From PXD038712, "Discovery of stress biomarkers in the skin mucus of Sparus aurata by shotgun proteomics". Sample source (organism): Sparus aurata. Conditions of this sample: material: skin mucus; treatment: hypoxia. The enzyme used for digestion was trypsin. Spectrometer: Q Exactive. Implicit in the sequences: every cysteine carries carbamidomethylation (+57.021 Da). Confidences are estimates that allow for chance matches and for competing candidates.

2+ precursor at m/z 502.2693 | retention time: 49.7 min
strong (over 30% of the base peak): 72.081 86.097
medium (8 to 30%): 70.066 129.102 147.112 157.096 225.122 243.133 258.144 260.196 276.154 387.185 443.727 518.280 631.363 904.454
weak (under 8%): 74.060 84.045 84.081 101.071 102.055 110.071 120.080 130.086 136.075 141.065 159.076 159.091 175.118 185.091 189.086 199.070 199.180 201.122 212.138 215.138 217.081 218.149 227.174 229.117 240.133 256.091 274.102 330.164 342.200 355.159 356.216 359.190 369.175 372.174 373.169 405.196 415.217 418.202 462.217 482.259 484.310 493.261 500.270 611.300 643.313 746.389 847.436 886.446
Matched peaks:
| m/z | ion |
|---|---|
| 147.112 | y1 |
| 276.154 | y2 |
| 405.196 | y3 |
| 518.280 | y4 |
| 631.363 | y5 |
| 746.389 | y6 |
| 847.436 | y7 |
| 904.454 | y8 |
| 157.096 | b2 |
| 258.144 | b3 |
| 373.169 | b4 |
| 130.086 | y1-NH3 |
| 387.185 | y3-H2O |
| 500.270 | y4-H2O |
| 415.217 | y7-H2O^2+ |
| 886.446 | y8-H2O |
| 443.727 | y8-H2O^2+ |
| 240.133 | b3-H2O |
| 355.159 | b4-H2O |
| 129.102 | a2 |
| 493.261 | p-H2O^2+ |
| 141.065 | internal GT-H2O |
| 159.076 | internal GT |
| 189.086 | internal TD-CO |
| 199.070 | internal TD-H2O |
| 199.180 | internal IL-CO |
| 201.122 | internal DI-CO |
| 215.138 | internal LE-CO |
| 217.081 | internal TD |
| 225.122 | internal LE-H2O |
| 227.174 | internal IL |
| 229.117 | internal DI |
| 243.133 | internal LE |
| 256.091 | internal GTD-H2O |
| 274.102 | internal GTD |
| 330.164 | internal TDI |
| 342.200 | internal DIL |
| 356.216 | internal ILE |
| 372.174 | internal LEE |
| 72.081 | immonium V |
| 74.060 | immonium T |
| 84.045 | immonium E-H2O |
| 84.081 | immonium K-NH3 |
| 86.097 | immonium L/I |
| 102.055 | immonium E |
Peptide matches: {"VGTDILEEK": "99%"}
Modifications: none
Formula: C43H74N10O17
Precursor error: +0.7 ppm
Intensity explained: 85%
Cleavages seen: 8 of 8
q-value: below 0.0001
Species: Sparus aurata
Residues whose order the peaks leave open: none